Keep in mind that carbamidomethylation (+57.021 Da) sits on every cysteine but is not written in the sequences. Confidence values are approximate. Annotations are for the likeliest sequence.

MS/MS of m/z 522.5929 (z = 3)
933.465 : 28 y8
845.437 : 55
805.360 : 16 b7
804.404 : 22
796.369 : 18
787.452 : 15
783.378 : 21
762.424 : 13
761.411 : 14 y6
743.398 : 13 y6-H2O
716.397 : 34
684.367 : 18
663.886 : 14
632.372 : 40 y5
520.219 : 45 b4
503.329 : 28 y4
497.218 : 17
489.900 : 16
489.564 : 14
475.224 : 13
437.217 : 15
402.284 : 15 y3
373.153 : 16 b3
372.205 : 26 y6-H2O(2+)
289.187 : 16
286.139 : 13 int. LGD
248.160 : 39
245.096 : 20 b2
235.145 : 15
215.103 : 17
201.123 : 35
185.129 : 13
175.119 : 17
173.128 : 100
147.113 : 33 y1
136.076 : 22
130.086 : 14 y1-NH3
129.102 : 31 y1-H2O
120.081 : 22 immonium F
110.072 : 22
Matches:
- PM(ox)QFLGDEETVRK (fair, 80%)
- P(ox)MQFLGDEETVRK (speculative, 20%)
Source protein: Phosphoglycerate mutase 1 (Pgam1, Q9DBJ1)
Taxon: Mus musculus

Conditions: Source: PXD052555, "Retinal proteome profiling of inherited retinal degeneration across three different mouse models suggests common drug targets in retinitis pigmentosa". The sample under study is from Mus musculus. Conditions of this sample: material: retina; genotype: wild type; health: healthy; time: postnatal day 38; setting: dark rearing to postnatal day 28, then cyclic light rearing for 9 days; sex: female. The proteins underwent trypsin digestion. MS2 spectra: HCD, acquired on Q Exactive.